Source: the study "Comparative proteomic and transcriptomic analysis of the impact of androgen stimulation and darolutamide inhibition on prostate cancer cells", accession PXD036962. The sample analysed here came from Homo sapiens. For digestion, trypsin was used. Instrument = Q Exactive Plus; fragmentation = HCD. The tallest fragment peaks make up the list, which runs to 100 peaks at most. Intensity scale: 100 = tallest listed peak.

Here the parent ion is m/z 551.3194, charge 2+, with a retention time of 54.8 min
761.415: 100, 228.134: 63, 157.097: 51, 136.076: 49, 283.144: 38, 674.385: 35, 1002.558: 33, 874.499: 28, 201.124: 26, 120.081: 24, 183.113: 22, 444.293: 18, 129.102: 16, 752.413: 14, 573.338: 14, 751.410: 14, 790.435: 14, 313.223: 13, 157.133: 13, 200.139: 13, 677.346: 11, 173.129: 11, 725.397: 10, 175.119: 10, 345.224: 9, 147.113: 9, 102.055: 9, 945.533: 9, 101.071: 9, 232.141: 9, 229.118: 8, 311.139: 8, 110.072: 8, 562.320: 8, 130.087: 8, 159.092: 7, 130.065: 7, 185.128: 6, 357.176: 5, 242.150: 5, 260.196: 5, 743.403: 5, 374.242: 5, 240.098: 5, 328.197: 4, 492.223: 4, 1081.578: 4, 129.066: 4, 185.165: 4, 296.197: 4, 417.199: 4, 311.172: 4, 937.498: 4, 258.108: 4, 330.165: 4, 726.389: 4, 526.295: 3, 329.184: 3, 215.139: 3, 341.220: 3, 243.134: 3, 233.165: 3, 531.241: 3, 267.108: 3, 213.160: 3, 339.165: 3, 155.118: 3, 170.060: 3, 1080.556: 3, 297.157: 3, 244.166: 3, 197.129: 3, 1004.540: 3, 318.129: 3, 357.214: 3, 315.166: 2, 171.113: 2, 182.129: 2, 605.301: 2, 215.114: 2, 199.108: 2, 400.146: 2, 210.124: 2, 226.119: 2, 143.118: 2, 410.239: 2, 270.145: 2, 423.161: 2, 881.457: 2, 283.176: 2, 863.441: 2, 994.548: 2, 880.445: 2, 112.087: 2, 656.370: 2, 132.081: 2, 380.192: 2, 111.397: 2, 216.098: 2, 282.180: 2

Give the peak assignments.
internal-GA-CO (101.07), immonium E (102.06), immonium R-NH3 (112.09), internal-GA (129.07), a2 (129.10), internal-LG-CO (143.12), b2 (157.10), internal-AL-CO (157.13), internal-LG (171.11), internal-LS-CO (173.13), y1 (175.12), internal-LS-H2O (183.11), internal-AL (185.13), internal-VL-CO (185.17), a3 (200.14), internal-LS (201.12), b3-H2O (210.12), internal-VL (213.16), y2-NH3 (215.11), b3 (228.13), internal-EV (229.12), y2 (232.14), internal-GAL (242.15), a4 (313.22), internal-STE (318.13), y3-NH3 (328.20), y6-NH3²⁺ (329.18), internal-TEV (330.17), b4 (341.22), y3 (345.22), b5-H2O (410.24), internal-STEV (417.20), y4 (444.29), y5 (573.34), y6-H2O (656.37), y6 (674.39), y7-H2O (743.40), y7 (761.42), y8 (874.50), y9 (945.53), y10 (1002.56)

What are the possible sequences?
VGALSTEVLGR
Reliability: very strong, 99%

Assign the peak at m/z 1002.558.
The annotation at m/z 1002.558 is y10, which stands for the last 10 residues (GALSTEVLGR), charge 1+.

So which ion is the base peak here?
Peak at m/z 761.415, assigned y7: the last 7 residues (STEVLGR), charge 1+.